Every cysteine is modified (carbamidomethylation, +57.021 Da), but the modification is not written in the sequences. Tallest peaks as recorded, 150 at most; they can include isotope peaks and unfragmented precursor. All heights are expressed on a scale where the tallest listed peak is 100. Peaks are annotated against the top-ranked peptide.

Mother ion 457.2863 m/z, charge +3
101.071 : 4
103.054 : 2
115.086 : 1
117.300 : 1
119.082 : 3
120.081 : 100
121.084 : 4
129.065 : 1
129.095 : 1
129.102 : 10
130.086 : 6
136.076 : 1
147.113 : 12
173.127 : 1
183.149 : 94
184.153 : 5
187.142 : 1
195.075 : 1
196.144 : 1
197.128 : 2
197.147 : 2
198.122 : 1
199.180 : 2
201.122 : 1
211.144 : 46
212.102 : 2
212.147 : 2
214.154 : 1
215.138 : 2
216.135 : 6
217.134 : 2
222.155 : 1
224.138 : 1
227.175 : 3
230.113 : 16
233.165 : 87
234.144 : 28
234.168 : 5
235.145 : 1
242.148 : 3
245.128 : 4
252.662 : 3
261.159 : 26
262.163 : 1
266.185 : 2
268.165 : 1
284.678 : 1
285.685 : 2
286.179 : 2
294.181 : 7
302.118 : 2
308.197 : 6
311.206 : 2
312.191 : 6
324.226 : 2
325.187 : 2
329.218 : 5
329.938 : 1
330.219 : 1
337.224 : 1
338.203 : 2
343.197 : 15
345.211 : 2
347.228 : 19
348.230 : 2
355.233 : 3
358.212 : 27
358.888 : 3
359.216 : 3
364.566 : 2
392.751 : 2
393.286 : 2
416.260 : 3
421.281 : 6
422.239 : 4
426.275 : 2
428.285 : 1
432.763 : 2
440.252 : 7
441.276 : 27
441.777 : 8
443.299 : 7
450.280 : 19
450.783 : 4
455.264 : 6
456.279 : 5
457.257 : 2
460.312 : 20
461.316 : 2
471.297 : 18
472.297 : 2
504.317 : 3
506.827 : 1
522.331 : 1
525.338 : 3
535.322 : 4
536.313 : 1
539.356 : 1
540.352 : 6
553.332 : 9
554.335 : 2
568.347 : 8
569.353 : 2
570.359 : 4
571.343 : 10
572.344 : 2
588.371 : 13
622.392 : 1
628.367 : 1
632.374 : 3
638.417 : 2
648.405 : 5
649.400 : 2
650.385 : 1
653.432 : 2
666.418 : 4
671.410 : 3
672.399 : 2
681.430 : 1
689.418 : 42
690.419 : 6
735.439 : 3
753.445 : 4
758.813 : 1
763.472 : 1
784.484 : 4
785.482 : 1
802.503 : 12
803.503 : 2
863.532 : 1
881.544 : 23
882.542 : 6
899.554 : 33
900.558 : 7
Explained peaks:
m/z 147.113: y(1)
m/z 234.144: y(2)
m/z 347.228: y(3)
m/z 460.312: y(4)
m/z 588.371: y(5)
m/z 689.418: y(6)
m/z 345.211: y(6)++
m/z 802.503: y(7)
m/z 899.554: y(8)
m/z 450.280: y(8)++
m/z 506.827: y(9)++
m/z 261.159: b(2)
m/z 358.212: b(3)
m/z 471.297: b(4)
m/z 568.347: b(5)
m/z 681.430: b(6)
m/z 129.102: y(1)-H2O
m/z 130.086: y(1)-NH3
m/z 216.135: y(2)-H2O
m/z 329.218: y(3)-H2O
m/z 570.359: y(5)-H2O
m/z 571.343: y(5)-NH3
m/z 285.685: y(5)-H2O++
m/z 286.179: y(5)-NH3++
m/z 671.410: y(6)-H2O
m/z 784.484: y(7)-H2O
m/z 392.751: y(7)-H2O++
m/z 881.544: y(8)-H2O
m/z 441.276: y(8)-H2O++
m/z 233.165: a(2)
m/z 443.299: a(4)
m/z 540.352: a(5)
m/z 173.127: int LS-CO
m/z 183.149: int LP-CO
m/z 187.142: int LT-CO
m/z 197.128: int LT-H2O
m/z 199.180: int LL-CO
m/z 201.122: int LS
m/z 211.144: int LP
m/z 212.102: int TQ-H2O
m/z 214.154: int QL-CO
m/z 215.138: int LT
m/z 227.175: int LL
m/z 230.113: int TQ
m/z 242.148: int QL
m/z 294.181: int PLT-H2O
m/z 308.197: int PLP
m/z 312.191: int PLT
m/z 324.226: int LPL
m/z 325.187: int LTQ-H2O
m/z 343.197: int LTQ
m/z 355.233: int QLL
m/z 421.281: int LPLP
m/z 440.252: int PLTQ
m/z 456.279: int LTQL
m/z 522.331: int PLPLT
m/z 553.332: int PLTQL
m/z 650.385: int PLPLTQ
m/z 666.418: int PLTQLL
m/z 101.071: immonium Q
m/z 120.081: immonium F
m/z 121.084: immonium F isotope
m/z 184.153: int LP-CO isotope
m/z 212.147: int LP isotope
m/z 234.168: a(2) isotope
m/z 235.145: y(2) isotope
m/z 262.163: b(2) isotope
m/z 330.219: y(3)-H2O isotope
m/z 348.230: y(3) isotope
m/z 359.216: b(3) isotope
m/z 441.777: y(8)-H2O++ isotope
m/z 450.783: y(8)++ isotope
m/z 461.316: y(4) isotope
m/z 472.297: b(4) isotope
m/z 554.335: int PLTQL isotope
m/z 569.353: b(5) isotope
m/z 572.344: y(5)-NH3 isotope
m/z 690.419: y(6) isotope
m/z 785.482: y(7)-H2O isotope
m/z 803.503: y(7) isotope
m/z 882.542: y(8)-H2O isotope
m/z 900.558: y(8) isotope
Peptide: FLPLPLTQLLSK, 99%
Modifications: none; Backbone bonds with an ion: 10 of 11; Residues whose order the peaks leave open: F1-L2

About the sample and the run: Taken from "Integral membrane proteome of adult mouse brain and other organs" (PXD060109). Sample source (organism): Mus musculus. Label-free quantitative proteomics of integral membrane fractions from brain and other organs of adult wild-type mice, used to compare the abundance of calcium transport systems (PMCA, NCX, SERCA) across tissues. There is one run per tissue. Recorded for this sample: genotype: wild type; material: intestine; extract: integral membrane fraction (carbonate-extracted); time: adult. Proteolysis was carried out with trypsin.